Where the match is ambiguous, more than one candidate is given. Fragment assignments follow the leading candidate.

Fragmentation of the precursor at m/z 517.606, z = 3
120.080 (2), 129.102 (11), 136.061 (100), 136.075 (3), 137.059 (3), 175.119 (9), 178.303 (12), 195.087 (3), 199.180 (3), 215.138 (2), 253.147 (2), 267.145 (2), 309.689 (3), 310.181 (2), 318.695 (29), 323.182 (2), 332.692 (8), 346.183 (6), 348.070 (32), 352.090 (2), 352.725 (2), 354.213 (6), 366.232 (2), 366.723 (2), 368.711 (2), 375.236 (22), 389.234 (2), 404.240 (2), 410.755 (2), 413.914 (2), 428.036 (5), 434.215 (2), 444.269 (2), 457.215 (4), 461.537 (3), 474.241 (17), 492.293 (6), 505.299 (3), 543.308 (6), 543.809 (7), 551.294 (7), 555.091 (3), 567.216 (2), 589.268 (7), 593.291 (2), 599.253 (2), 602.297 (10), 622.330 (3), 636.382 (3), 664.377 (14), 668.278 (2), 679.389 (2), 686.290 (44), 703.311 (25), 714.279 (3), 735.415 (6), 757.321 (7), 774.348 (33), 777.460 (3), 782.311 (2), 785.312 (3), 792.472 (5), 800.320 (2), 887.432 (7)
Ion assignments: 175.119 y1, 195.087 b2, 267.145 b5-H2O++, 323.182 b3, 332.692 b6++, 346.183 y3, 389.234 b7++, 404.240 b4-H2O, 457.215 y4-NH3, 474.241 y4, 551.294 b5, 589.268 y5, 636.382 a6, 664.377 b6, 686.290 y6-NH3, 703.311 y6, 757.321 y7-NH3, 774.348 y7, 777.460 b7, 887.432 y8
Possible sequences:
- HGKVEIIANDQGNR | 99%
Elemental formula: C64H107N23O22; Stretches of unproven order: H1-G2, V4-E5, G12-N13

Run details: Sample: Homo sapiens. The sample: strain: U2OS; material: cells; genotype: HPF1 knockout; treatment: hydrogen peroxide; dose: 2 mM; time: 10 min; extract: whole cell lysate, mono-ADP-ribose peptide enrichment. The digesting enzyme was trypsin. Measured on Orbitrap Fusion Lumos (HCD).